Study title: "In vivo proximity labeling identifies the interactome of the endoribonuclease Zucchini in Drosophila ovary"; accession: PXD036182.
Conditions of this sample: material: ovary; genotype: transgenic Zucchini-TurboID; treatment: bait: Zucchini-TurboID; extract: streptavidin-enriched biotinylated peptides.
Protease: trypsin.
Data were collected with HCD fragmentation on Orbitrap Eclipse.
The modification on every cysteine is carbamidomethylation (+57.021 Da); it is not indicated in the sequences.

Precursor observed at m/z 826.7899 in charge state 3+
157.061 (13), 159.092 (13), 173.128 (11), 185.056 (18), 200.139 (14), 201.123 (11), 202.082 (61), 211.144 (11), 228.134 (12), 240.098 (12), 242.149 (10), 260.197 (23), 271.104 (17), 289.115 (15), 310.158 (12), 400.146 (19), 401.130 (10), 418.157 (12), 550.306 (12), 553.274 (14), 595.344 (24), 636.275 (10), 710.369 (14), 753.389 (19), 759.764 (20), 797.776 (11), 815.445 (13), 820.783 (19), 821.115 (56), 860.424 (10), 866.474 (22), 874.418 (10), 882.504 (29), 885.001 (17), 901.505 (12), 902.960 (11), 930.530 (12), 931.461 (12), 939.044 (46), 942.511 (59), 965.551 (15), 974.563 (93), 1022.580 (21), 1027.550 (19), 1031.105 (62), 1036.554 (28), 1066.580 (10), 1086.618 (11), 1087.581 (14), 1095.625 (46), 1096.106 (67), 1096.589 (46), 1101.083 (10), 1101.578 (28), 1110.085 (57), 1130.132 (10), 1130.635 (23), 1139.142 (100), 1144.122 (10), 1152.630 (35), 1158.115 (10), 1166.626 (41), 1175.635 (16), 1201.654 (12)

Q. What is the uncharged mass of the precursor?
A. That works out to 2477.348 Da: (m/z − 1.00728) × 3.

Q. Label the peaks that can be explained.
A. 173.128 [internal-IS-CO] | 185.056 [b2-NH3] | 201.123 [internal-IS] | 202.082 [b2] | 260.197 [y2] | 271.104 [b3-H2O] | 289.115 [b3] | 400.146 [b4-H2O] | 401.130 [b4-NH3] | 418.157 [b4] | 595.344 [y5] | 710.369 [y6] | 759.764 [y20 3+] | 797.776 [y21 3+] | 820.783 [parent-H2O 3+] | 821.115 [parent-NH3 3+] | 882.504 [y15 2+] | 885.001 [b16 2+] | 930.530 [y16-NH3 2+] | 939.044 [y16 2+] | 942.511 [b17 2+] | 965.551 [y17-H2O 2+] | 974.563 [y17 2+] | 1027.550 [b19-H2O 2+] | 1031.105 [y18 2+] | 1036.554 [b19 2+] | 1086.618 [y19-H2O 2+] | 1095.625 [y19 2+] | 1101.083 [b20-H2O 2+] | 1101.578 [b20-NH3 2+] | 1110.085 [b20 2+] | 1130.132 [y20-H2O 2+] | 1130.635 [y20-NH3 2+] | 1139.142 [y20 2+] | 1158.115 [b21-NH3 2+] | 1166.626 [b21 2+]

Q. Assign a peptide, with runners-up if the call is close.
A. SNSELALISILRLRSDDTSFLK
Assignment confidence: 99%